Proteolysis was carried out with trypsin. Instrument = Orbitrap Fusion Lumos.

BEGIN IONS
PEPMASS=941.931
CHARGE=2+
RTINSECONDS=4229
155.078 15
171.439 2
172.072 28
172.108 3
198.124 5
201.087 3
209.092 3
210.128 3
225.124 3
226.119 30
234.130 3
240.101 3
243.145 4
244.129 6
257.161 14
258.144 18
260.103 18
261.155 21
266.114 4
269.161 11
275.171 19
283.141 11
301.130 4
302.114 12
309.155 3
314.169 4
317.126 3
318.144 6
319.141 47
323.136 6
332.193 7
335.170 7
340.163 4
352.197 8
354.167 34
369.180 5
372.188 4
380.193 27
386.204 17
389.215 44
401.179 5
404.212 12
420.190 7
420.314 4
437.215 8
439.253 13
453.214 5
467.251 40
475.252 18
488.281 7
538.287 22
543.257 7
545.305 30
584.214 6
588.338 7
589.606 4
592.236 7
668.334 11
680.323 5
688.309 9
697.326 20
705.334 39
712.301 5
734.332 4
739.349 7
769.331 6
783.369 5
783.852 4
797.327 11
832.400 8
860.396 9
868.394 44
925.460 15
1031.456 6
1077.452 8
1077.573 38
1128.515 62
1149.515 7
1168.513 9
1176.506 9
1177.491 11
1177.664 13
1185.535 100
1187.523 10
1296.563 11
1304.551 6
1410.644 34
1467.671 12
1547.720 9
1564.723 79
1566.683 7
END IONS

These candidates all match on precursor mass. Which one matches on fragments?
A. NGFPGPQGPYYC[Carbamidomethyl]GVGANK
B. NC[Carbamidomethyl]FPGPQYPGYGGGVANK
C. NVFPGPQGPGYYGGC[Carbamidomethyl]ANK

Choice A, NGFPGPQGPYYC[Carbamidomethyl]GVGANK.

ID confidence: almost certain, 99%
Peak labels: 172.072 (b2); 198.124 (internal-PQ-CO); 226.119 (internal-PQ); 243.145 (y2-H2O); 244.129 (y2-NH3); 261.155 (y2); 283.141 (internal-GPQ); 301.130 (b3-H2O); 302.114 (b3-NH3); 317.126 (internal-C[Carbamidomethyl]GV); 318.144 (internal-GPY); 319.141 (b3); 332.193 (y3); 340.163 (internal-GPQG); 372.188 (y4-NH3); 380.193 (internal-PGPQ); 389.215 (y4); 437.215 (internal-PGPQG); 488.281 (y5); 543.257 (internal-PQGPY); 545.305 (y6); 584.214 (internal-PYYC[Carbamidomethyl]); 680.323 (b7-H2O); 688.309 (y7-NH3); 705.334 (y7); 734.332 (y14++); 868.394 (y8); 1031.456 (y9); 1128.515 (y10); 1168.513 (y11-NH3); 1185.535 (y11); 1296.563 (y12-NH3); 1410.644 (y13); 1467.671 (y14); 1564.723 (y15)